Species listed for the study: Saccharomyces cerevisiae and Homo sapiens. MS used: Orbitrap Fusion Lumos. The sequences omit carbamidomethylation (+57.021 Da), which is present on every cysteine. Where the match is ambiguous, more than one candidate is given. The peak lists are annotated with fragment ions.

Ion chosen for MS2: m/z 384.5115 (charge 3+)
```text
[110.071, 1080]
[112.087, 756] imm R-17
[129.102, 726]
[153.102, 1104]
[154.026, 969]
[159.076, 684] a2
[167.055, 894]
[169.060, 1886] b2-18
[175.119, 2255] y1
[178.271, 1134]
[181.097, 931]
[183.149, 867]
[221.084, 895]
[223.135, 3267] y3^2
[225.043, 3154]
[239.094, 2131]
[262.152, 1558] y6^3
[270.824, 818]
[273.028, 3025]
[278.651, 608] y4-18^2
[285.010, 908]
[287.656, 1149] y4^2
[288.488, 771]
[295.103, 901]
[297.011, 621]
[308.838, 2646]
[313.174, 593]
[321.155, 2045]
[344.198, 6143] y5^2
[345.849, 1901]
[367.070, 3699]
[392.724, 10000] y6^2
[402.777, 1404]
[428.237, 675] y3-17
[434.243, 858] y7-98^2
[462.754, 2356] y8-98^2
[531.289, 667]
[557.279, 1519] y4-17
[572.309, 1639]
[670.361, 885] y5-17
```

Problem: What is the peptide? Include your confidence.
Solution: EGT(+79.97)PLENRR
Confidence: 0.99